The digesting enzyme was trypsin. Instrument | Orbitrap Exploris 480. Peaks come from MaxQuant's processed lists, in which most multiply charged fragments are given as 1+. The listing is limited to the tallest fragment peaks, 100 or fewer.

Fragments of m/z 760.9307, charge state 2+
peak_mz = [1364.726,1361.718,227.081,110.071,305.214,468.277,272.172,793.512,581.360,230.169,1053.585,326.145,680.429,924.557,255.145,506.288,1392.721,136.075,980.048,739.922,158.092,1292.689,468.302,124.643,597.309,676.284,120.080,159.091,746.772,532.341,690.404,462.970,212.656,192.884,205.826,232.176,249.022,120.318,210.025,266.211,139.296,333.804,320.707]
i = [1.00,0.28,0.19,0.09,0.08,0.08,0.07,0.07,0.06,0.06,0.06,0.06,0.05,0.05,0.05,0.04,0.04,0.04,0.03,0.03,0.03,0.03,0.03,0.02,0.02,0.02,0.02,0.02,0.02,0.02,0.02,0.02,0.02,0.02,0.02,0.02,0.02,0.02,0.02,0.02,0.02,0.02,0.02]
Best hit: [TMTpro]-YLVLMPNNPR
Probability correct: 0.99
Modified residues: a TMTpro tag on the N-terminus
Molecular formula: C63[13C]7H114N16[15N]2O17S
Mass error: -2.4 ppm
Bonds covered: 6 of 9
Order taken from the database: P6-N8, P9-R10
Fragment matches: 272.172: y2; 597.309: y5; 1053.585: y9; 468.277: b1; 581.360: b2; 680.429: b3; 793.512: b4; 924.557: b5; 158.092: y1-NH3; 255.145: y2-NH3; 136.075: immonium Y; 305.214: tag ion